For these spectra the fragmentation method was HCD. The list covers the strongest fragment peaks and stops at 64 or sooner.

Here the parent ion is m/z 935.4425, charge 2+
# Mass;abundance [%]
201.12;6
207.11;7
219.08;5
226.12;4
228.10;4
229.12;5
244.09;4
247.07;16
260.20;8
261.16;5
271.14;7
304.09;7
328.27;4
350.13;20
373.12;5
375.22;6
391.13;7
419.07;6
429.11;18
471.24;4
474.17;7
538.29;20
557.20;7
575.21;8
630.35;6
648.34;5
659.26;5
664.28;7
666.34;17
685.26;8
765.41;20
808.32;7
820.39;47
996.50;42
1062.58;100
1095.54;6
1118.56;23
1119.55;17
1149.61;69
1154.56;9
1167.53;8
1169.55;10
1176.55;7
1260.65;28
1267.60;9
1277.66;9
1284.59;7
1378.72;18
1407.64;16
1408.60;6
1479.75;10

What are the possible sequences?
DMGSTTQSPSLVQYDLK
Certainty: high, 99%

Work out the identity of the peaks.
201.12	internal SL
219.08	a2
229.12	internal DL
247.07	b2
260.20	y2
304.09	b3
373.12	b4-H2O
375.22	y3
391.13	b4
474.17	b5-H2O
538.29	y4
575.21	b6-H2O
648.34	y5-H2O
666.34	y5
765.41	y6
808.32	b8
1062.58	y9
1149.61	y10
1260.65	y11-NH3
1277.66	y11
1378.72	y12
1479.75	y13

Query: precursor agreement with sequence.
The calculated m/z equals 935.4486; accordingly, the error equals -6.5 ppm.